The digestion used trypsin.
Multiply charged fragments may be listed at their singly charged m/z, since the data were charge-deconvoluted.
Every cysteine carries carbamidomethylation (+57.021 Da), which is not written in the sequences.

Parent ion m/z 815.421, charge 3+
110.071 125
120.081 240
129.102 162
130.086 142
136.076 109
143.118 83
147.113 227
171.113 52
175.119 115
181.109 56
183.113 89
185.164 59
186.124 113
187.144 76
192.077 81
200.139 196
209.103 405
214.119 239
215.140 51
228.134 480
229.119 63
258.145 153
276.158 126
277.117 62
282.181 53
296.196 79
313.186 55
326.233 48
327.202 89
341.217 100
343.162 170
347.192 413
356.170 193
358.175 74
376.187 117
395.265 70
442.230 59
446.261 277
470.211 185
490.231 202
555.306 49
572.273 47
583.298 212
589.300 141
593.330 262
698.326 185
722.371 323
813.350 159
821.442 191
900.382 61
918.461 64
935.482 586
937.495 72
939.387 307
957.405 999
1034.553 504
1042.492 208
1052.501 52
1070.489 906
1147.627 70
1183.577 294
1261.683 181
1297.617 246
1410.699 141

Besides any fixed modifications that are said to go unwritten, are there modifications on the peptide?
No reportable modification.

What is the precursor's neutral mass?
First m/z − 1.00728, then × 3: 2443.241 Da.

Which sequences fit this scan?
AHFNLDDSGILNLVNVEFVAEK
Confidence in the match: 99%

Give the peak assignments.
* 110.071 = Imm-H
* 120.081 = Imm-F
* 129.102 = y1-H2O
* 130.086 = y1-NH3
* 143.118 = GI-CO internal
* 147.113 = y1
* 171.113 = GI internal
* 181.109 = a2
* 186.124 = VN-CO internal
* 200.139 = NL-CO internal
* 209.103 = b2
* 214.119 = VN internal
* 228.134 = NL internal
* 229.119 = LD internal
* 258.145 = y2-H2O
* 276.158 = y2
* 277.117 = EF internal
* 313.186 = VNV internal
* 327.202 = NLV internal
* 341.217 = ILN internal
* 343.162 = NLD internal
* 347.192 = y3
* 356.170 = b3
* 358.175 = VEF-H2O internal
* 376.187 = VEF internal
* 442.230 = VNVE internal
* 446.261 = y4
* 470.211 = b4
* 490.231 = FNLD internal
* 555.306 = a5
* 583.298 = b5
* 593.330 = y5
* 698.326 = b6
* 722.371 = y6
* 813.350 = b7
* 821.442 = y7
* 900.382 = b8
* 918.461 = y8-NH3
* 935.482 = y8
* 939.387 = b9-H2O
* 957.405 = b9
* 1034.553 = y9
* 1042.492 = a10
* 1070.489 = b10
* 1147.627 = y10
* 1183.577 = b11
* 1261.683 = y11
* 1297.617 = b12
* 1410.699 = b13

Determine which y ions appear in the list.
y1, y2, y3, y4, y5, y6, y7, y8, y9, y10 and y11.